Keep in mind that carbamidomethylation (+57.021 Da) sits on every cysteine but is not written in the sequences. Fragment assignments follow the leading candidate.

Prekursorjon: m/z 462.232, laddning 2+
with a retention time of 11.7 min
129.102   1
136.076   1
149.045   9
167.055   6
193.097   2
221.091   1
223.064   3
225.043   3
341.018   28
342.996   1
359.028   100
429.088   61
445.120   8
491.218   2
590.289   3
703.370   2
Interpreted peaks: 136.076 Y immonium, 193.097 a2, 221.091 b2, 491.218 y4, 590.289 y5, 703.370 y6
Assignment: GYIVNSDR [likely]
Precursor neutral mass: 922.449 Da

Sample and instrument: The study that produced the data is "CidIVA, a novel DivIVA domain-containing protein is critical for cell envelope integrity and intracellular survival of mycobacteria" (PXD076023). Sample details: organism: Mycobacterium smegmatis; material: cell lysate immunoprecipitate; treatment: anti-FLAG pull-down; time: 12 h growth. Proteins were cut into peptides with trypsin. Spectra were recorded on orbitrap using HCD fragmentation.